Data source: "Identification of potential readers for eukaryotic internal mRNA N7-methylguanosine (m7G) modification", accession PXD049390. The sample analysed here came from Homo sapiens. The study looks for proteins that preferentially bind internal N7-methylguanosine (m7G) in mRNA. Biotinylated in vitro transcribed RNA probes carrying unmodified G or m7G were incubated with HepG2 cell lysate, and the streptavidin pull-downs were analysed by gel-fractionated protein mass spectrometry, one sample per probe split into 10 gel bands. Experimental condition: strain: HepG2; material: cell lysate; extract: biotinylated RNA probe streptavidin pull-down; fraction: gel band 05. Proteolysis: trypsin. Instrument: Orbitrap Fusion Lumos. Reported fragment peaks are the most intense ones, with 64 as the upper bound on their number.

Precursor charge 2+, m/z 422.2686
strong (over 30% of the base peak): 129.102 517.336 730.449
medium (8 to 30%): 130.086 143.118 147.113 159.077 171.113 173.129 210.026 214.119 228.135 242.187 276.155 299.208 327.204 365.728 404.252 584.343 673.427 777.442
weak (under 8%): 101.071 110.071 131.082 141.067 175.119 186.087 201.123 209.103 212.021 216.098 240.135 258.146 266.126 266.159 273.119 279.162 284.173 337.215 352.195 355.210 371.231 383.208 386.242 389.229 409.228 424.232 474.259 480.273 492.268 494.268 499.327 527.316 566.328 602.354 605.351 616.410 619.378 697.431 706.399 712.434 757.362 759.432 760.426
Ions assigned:
147.11 y1 +K
276.16 y2 +E
404.25 y3 +K
517.34 y4 +I
616.41 y5 +V
673.43 y6 +G
337.22 y6^2
730.45 y7 +G
365.73 y7^2
171.11 b2 +LG
228.14 b3 +G
327.20 b4 +V
697.43 b7 +IKE
129.10 y1-18
130.09 y1-17
258.15 y2-18
386.24 y3-18
499.33 y4-18
712.43 y7-18
143.12 a2
299.21 a4
214.12 int(GGV)
242.19 int(IK)
371.23 int(IKE)
Top candidate: LGGVIKEK
How sure: firm
Not ruled out: none close
Error: +0.1 ppm | Explained intensity: 65% | Bond coverage: 7 of 7 | Protein: Nucleolar protein 58 (NOP58, Q9Y2X3) | Residues: 94-101 | Taxon: Homo sapiens | Precursor neutral mass: 842.523 Da | Order taken from the database: none